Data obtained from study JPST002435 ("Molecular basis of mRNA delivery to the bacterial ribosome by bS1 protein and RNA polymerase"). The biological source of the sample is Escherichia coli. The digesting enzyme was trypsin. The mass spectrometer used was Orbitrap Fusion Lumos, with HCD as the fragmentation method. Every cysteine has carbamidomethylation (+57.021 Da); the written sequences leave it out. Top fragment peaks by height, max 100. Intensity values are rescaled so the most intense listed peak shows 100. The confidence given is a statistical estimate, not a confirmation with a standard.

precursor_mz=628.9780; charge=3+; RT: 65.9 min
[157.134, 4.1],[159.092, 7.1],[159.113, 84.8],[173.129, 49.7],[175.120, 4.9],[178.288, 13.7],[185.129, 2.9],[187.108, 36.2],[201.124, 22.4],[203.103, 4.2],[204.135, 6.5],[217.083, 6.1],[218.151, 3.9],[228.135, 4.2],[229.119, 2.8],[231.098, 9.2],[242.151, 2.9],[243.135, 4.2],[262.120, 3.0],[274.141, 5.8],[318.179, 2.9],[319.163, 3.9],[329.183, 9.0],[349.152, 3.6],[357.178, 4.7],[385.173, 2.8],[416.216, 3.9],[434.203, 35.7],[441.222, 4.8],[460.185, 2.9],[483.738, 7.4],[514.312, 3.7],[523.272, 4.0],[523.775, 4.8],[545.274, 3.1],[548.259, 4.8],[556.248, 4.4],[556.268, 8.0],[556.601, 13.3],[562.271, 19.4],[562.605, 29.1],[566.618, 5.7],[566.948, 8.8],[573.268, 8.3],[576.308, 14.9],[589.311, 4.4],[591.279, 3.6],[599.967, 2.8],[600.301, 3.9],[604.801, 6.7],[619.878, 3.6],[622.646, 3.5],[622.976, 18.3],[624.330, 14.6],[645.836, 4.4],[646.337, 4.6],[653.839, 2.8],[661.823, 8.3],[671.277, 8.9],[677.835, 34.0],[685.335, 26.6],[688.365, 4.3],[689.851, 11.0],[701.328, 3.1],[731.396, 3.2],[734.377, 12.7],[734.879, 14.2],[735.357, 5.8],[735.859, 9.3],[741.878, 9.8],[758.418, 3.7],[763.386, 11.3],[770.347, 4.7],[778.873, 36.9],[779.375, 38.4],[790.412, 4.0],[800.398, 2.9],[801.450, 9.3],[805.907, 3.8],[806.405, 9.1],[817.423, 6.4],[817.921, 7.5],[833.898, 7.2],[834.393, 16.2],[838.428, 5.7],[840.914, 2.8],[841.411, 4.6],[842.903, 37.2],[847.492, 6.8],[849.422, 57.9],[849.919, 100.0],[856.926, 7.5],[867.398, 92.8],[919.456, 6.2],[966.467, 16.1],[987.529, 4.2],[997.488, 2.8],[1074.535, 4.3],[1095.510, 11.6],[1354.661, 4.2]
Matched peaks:
y1	175.12
y3	441.22
y4	556.25
y5	671.28
y6	770.35
y7	867.40
y7^2+	434.20
y8	966.47
y8^2+	483.74
y9	1095.51
y9^2+	548.26
y10^2+	604.80
y11^2+	661.82
y12^2+	735.36
y13^2+	778.87
y14^2+	842.90
y14^3+	562.27
y15^3+	599.97
b2	201.12
b3	329.18
b4	416.22
b7	790.41
b8	919.46
y14-18^2+	833.90
y14-17^2+	834.39
b5-18	545.27
a2	173.13
p-18^3+	622.98
internal-SFN	349.15
internal-NLE	357.18
y14^3+ M+1	562.61
y15^3+ M+1	600.30
y12^2+ M+1	735.86
y13^2+ M+1	779.38
Peptide matches:
1) SLQSFNLEVPVDDHER	99%
Modified residues: none | Elemental formula: C81H125N23O29 | Calculated monoisotopic mass: 1883.9014 Da | Error: +5.7 ppm | Share of listed intensity explained: 44% | Specificity: one end was not made by the enzyme